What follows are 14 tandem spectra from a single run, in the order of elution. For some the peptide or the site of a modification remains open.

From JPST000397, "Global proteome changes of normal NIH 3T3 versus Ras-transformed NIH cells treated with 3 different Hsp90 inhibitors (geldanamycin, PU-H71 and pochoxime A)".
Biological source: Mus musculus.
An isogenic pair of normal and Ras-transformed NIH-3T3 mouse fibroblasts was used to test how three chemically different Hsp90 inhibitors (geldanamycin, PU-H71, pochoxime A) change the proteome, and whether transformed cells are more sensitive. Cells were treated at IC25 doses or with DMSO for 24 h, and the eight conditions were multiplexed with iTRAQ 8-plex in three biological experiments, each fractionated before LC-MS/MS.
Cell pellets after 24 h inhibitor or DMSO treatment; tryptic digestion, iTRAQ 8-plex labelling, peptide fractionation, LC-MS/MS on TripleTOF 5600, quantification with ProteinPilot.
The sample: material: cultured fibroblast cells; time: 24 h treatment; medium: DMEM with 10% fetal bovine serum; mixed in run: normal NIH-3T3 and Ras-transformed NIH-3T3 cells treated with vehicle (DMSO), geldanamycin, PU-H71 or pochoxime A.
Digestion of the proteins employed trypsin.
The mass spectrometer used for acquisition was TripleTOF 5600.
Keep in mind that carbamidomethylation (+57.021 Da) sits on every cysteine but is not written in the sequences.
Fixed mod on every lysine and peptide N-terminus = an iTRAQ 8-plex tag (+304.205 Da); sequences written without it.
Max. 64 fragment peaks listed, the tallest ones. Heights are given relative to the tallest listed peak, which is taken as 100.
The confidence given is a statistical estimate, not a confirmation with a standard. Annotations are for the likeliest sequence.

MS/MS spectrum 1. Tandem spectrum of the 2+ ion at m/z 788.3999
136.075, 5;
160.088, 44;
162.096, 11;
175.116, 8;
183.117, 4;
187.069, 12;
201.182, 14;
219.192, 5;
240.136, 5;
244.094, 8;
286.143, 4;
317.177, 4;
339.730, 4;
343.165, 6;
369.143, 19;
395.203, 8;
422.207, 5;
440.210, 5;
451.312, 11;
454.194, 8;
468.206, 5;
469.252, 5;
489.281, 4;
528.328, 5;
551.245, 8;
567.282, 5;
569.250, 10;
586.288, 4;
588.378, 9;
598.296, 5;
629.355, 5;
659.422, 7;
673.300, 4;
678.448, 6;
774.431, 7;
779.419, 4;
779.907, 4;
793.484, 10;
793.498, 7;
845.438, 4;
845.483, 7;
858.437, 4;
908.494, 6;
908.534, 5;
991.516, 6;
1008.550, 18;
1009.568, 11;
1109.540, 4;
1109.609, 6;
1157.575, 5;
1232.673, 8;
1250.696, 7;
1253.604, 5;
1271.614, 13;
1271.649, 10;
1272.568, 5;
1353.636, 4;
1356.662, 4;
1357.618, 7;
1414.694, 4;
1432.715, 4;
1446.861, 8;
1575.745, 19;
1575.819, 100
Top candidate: not identified
Measured neutral mass: 1574.785 Da

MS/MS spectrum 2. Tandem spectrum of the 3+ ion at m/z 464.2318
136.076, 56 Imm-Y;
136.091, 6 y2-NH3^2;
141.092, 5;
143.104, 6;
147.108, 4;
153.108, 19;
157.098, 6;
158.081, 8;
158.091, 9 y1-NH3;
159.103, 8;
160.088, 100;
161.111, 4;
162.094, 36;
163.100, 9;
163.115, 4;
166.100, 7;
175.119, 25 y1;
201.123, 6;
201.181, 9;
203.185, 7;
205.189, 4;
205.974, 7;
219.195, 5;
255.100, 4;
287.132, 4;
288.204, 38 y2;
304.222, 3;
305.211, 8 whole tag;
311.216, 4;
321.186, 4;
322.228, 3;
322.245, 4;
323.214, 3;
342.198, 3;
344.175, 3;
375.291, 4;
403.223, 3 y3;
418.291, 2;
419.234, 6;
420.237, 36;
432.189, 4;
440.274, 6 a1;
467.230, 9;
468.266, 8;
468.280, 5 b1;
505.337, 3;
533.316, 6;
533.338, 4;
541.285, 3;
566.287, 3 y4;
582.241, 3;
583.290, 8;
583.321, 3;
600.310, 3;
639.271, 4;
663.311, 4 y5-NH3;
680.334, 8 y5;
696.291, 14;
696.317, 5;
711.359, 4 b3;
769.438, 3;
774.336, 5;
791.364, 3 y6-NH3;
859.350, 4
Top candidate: YDQNYDIR [fairly high, 85%]
Mods: only the fixed ones
Theoretical neutral mass: 1389.6831 Da
Measured neutral mass: 1389.674 Da
Order not fixed by the main ion series: D2-Q3

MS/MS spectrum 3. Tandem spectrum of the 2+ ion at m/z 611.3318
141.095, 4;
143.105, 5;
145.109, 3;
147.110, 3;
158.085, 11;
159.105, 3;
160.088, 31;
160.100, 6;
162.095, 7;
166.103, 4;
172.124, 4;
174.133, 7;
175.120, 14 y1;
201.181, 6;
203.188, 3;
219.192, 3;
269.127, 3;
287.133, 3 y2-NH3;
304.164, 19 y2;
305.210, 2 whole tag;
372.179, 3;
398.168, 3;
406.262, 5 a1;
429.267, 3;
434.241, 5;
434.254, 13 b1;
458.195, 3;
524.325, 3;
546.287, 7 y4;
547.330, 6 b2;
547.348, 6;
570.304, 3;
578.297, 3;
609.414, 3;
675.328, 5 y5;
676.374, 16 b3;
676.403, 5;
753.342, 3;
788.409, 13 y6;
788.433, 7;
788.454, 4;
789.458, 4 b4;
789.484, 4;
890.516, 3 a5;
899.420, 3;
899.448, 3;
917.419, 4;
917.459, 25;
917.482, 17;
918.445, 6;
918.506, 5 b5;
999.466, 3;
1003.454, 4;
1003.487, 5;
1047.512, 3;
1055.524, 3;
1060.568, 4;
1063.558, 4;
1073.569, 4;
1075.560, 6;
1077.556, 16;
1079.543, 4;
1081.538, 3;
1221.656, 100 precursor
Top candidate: ELEIEER [medium, 80%]
Measured neutral mass: 1220.649 Da

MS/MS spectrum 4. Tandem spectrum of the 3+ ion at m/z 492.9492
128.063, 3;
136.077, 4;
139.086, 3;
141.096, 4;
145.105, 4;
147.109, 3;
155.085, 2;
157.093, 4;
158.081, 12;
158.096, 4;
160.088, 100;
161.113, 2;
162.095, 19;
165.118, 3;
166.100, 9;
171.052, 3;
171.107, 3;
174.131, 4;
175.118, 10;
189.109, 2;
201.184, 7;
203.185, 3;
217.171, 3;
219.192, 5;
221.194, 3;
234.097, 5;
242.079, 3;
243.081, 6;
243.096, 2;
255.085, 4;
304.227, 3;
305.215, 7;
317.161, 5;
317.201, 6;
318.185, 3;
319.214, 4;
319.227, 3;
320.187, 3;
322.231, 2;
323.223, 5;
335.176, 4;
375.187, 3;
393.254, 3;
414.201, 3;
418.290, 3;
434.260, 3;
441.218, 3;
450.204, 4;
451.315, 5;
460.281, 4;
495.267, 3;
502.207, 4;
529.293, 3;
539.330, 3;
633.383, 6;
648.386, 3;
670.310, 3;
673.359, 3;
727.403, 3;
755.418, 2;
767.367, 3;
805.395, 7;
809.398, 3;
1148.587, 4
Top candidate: no confident match
Measured neutral mass: 1475.826 Da

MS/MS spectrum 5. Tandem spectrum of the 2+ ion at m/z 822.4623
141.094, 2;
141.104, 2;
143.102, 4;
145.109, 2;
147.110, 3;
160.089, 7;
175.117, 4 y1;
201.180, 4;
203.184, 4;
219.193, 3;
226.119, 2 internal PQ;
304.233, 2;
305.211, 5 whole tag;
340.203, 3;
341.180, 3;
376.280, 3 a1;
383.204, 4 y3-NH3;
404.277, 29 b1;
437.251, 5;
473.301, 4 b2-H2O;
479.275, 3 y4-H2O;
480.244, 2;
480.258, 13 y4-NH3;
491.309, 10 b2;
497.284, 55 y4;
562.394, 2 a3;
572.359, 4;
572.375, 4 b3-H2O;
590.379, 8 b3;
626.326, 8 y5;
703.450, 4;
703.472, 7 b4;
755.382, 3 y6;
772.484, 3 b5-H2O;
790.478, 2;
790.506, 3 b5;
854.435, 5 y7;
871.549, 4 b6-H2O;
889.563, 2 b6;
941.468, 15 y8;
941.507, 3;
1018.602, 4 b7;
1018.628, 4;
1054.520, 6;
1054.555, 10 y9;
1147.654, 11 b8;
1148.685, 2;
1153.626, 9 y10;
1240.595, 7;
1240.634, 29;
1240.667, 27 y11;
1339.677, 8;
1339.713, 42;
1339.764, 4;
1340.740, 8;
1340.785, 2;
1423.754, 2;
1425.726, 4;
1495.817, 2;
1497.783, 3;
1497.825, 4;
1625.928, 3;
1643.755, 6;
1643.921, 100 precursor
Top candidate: VSVISVEEPPQR [high, 99%]
Mods: only the fixed ones
Theoretical neutral mass: 1642.9197 Da
From protein: Electron transfer flavoprotein subunit beta (Etfb, Q9DCW4)
Measured neutral mass: 1642.910 Da
Order not fixed by the main ion series: P9-Q11

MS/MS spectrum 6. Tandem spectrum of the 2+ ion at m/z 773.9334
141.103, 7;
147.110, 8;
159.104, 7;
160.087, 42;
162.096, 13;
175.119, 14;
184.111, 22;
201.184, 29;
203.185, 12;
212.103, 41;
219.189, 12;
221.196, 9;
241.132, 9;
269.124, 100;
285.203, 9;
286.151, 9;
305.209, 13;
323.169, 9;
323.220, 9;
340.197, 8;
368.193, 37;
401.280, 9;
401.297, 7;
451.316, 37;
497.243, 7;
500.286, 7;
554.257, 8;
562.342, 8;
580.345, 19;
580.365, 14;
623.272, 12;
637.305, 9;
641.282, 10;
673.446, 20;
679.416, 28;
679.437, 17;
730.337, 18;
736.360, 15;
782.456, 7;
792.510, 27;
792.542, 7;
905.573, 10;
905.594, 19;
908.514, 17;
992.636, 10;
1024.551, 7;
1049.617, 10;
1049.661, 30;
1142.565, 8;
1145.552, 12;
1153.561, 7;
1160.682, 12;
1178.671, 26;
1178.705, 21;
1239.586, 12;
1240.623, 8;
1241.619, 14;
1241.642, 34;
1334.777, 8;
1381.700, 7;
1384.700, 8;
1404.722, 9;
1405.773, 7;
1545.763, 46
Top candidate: unidentified
Measured neutral mass: 1545.852 Da

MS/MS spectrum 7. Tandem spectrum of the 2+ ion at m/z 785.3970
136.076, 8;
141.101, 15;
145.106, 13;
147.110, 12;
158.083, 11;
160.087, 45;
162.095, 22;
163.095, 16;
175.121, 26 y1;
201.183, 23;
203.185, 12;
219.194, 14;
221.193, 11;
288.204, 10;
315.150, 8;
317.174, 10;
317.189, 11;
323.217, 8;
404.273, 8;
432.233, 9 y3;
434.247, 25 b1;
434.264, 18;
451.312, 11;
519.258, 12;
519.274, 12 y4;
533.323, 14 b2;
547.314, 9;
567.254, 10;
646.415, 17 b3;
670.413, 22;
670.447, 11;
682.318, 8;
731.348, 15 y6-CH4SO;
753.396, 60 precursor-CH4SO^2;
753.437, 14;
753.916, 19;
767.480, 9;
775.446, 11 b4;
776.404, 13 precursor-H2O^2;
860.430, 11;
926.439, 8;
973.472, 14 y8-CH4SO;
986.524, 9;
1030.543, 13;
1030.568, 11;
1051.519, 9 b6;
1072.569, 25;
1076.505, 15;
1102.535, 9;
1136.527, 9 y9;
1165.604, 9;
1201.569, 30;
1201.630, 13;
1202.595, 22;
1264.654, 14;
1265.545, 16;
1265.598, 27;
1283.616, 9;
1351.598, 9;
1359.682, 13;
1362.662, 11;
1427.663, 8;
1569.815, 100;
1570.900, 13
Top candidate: EVLEM(ox)ESAWR [fairly high, 90%]
Mods: oxidation on M5
Theoretical neutral mass: 1568.7811 Da
From protein: Plectin (Plec, Q9QXS1)
Measured neutral mass: 1568.779 Da
Order not fixed by the main ion series: M5-E6, A8-W9

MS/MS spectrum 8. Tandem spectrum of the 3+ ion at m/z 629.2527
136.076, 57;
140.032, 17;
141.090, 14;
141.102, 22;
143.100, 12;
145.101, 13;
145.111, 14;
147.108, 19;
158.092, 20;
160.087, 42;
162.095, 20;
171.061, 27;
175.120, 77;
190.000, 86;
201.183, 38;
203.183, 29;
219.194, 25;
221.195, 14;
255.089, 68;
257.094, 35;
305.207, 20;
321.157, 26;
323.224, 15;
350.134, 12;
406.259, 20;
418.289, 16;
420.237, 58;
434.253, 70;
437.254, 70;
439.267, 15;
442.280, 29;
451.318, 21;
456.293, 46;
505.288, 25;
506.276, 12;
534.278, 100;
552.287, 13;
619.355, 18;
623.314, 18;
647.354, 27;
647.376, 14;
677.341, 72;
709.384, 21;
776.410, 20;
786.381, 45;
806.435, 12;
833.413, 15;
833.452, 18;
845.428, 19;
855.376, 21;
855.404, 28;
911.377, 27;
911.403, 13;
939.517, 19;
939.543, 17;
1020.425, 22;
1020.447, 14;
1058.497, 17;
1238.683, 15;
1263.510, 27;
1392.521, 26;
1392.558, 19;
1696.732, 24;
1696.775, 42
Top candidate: not identified
Measured neutral mass: 1884.736 Da

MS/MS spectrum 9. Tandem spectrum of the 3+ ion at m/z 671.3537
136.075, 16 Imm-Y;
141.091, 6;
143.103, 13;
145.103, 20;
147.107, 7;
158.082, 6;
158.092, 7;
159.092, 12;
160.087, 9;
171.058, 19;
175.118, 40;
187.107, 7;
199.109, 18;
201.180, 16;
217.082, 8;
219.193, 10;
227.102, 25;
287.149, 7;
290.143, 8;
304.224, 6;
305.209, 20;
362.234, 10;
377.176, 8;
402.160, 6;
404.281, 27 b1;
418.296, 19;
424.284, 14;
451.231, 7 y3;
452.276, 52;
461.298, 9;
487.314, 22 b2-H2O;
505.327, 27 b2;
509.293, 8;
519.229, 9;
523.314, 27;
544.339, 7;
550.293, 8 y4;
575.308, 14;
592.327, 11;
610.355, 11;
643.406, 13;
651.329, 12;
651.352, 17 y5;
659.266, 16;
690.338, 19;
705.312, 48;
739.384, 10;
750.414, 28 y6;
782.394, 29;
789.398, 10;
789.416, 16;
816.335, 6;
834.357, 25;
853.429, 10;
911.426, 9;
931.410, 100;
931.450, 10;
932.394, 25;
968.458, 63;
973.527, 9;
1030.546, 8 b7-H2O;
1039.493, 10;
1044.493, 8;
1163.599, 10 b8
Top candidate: VTPPEGYDVVTVFRE [high, 99%]
Mods: only the fixed ones
Theoretical neutral mass: 2011.0569 Da
From protein: PDZ and LIM domain protein 1 (Pdlim1, O70400)
Measured neutral mass: 2011.039 Da
Order not fixed by the main ion series: P3-D8, F13-E15

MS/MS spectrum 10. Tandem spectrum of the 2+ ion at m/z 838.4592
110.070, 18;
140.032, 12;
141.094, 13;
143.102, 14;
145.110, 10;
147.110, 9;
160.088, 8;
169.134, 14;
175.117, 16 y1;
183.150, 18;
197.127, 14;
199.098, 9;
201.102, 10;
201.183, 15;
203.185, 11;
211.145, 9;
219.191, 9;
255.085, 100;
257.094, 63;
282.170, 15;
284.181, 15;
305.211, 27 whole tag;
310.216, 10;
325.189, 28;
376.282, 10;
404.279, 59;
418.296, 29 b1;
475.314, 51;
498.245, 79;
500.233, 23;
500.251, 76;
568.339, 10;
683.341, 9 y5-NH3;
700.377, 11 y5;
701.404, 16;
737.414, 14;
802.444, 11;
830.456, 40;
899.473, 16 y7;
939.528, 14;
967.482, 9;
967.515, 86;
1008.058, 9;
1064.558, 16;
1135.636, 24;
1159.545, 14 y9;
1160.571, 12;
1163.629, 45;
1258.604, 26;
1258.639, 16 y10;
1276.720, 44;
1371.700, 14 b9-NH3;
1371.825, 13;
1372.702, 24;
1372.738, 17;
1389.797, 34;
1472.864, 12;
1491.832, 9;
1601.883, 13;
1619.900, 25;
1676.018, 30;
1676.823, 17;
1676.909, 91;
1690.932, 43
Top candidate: LVMEAQPEWLR [fairly high, 90%]
Mods: only the fixed ones
Theoretical neutral mass: 1674.9070 Da
From protein: Protein bicaudal D homolog 2 (Bicd2, Q921C5)
Measured neutral mass: 1674.904 Da
Order not fixed by the main ion series: M3-E4, A5-Q6, P7-L10

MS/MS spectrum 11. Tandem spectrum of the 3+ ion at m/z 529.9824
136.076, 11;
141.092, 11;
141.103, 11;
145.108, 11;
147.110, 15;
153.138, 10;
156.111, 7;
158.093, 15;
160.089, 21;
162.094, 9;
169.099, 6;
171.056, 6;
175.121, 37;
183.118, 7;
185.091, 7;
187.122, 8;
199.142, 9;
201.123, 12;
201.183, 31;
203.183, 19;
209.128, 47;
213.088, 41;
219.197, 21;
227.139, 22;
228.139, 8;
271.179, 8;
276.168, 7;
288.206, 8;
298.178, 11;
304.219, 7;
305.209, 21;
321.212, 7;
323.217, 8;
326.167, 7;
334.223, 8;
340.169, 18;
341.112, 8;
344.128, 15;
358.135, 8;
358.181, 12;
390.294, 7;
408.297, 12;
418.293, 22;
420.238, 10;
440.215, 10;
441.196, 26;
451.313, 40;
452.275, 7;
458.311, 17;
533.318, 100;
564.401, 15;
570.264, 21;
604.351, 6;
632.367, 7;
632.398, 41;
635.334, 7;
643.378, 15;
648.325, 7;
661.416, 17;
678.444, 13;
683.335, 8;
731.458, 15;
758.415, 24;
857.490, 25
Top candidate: unidentified
Measured neutral mass: 1586.925 Da

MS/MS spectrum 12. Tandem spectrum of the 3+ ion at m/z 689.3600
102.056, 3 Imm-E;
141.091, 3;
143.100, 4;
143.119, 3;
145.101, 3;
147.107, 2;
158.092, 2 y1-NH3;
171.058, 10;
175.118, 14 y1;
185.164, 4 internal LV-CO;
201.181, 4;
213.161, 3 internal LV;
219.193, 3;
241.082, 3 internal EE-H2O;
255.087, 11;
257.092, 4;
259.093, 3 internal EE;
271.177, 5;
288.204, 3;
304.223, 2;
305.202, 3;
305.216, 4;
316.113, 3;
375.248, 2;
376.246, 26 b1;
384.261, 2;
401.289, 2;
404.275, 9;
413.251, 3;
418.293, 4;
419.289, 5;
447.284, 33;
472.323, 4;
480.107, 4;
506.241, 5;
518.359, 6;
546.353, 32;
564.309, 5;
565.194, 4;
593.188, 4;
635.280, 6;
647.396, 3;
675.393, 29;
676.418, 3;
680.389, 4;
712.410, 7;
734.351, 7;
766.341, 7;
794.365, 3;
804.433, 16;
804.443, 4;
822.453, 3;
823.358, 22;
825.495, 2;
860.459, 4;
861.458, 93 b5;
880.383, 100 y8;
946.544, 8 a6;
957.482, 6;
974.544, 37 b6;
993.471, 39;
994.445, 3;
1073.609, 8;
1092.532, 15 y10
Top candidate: AEENLLLVLGSDMSDR [medium, 70%]; else AEENLLVLLGSDMSDR [very low, 15%]
The order of two neighbouring residues is in doubt.
Measured neutral mass: 2065.058 Da

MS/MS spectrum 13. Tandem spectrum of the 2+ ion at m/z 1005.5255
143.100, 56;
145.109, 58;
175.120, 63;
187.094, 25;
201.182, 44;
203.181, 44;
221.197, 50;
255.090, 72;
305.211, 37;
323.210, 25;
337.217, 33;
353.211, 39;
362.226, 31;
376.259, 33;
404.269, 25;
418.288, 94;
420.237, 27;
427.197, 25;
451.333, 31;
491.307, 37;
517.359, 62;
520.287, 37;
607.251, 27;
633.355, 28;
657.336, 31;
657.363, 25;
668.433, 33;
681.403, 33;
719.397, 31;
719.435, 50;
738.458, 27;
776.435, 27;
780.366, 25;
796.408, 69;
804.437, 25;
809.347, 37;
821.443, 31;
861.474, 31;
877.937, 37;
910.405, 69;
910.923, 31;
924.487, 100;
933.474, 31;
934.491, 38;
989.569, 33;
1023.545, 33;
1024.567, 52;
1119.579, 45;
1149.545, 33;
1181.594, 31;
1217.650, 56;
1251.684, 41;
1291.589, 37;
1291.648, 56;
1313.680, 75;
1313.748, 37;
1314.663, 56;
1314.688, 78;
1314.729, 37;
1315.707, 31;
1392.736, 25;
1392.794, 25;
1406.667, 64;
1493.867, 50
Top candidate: unknown
Measured neutral mass: 2009.036 Da

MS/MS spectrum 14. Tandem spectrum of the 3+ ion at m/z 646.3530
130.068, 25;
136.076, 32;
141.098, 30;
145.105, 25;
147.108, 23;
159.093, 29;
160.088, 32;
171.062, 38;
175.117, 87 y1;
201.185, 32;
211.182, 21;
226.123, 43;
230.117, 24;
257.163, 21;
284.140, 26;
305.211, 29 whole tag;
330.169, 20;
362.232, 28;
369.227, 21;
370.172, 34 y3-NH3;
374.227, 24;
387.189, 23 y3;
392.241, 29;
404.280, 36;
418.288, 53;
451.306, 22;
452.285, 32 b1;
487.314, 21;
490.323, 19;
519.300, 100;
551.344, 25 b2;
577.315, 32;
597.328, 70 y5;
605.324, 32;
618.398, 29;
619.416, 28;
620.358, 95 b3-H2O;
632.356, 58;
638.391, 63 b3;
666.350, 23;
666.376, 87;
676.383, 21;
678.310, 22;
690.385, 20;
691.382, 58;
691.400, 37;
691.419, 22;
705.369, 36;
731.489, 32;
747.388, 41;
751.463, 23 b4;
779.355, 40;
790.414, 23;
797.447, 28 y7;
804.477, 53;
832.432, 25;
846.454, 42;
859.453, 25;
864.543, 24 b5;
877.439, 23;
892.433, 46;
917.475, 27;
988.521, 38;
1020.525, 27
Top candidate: FVSILM(ox)ESIPLPDR [fairly high, 90%]
Mods: oxidation on M6
Theoretical neutral mass: 1936.0646 Da
From protein: Purine nucleoside phosphorylase (Pnp, P23492)
Measured neutral mass: 1936.037 Da
Order not fixed by the main ion series: M6-E7, S8-I9, P10-L11, P12-D13